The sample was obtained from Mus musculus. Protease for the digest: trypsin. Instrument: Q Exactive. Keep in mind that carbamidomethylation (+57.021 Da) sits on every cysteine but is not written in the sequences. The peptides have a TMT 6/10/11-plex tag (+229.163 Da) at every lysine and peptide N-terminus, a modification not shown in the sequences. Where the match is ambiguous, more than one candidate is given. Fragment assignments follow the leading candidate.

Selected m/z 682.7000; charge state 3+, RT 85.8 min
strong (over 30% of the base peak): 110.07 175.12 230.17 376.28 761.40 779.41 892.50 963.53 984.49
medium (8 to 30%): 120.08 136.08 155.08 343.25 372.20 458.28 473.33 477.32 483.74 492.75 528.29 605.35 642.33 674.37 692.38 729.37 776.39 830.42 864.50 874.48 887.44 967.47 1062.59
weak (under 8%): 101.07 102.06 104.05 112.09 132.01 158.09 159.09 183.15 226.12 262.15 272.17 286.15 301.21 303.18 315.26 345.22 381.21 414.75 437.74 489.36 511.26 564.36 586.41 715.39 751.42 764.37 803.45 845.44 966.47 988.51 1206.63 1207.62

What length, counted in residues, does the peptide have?
A total of 17 residues.

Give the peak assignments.
y(1): 175.12
y(2): 303.18
y(4): 528.29
y(5): 642.33
y(6): 729.37
y(7): 830.42
y(8): 887.44
y(9): 984.49
y(9)^2+: 492.75
b(1): 343.25
b(2): 458.28
b(3): 605.35
b(4): 692.38
b(5): 779.41
b(6): 892.50
b(7): 963.53
b(8): 1062.59
y(1)-NH3: 158.09
y(2)-NH3: 286.15
y(4)-NH3: 511.26
y(9)-H2O: 966.47
y(9)-NH3: 967.47
y(9)-H2O^2+: 483.74
b(4)-H2O: 674.37
b(5)-H2O: 761.40
b(6)-H2O: 874.48
a(1): 315.26
a(5): 751.42
internal PG: 155.08
internal PQ: 226.12
imm(Q): 101.07
imm(R-NH3): 112.09
imm(F): 120.08
whole tag: 230.17

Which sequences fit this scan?
IDFSSIAVPGTSNPQQR [0.99]

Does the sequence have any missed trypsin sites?
The peptide contains none.

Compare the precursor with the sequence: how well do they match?
Computed m/z 682.6988, giving +1.8 ppm error.

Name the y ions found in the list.
y1, y2, y4, y5, y6, y7, y8 and y9.

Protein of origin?
Protein DDI1 homolog 2 (Ddi2, A2ADY9), residues 94 to 110.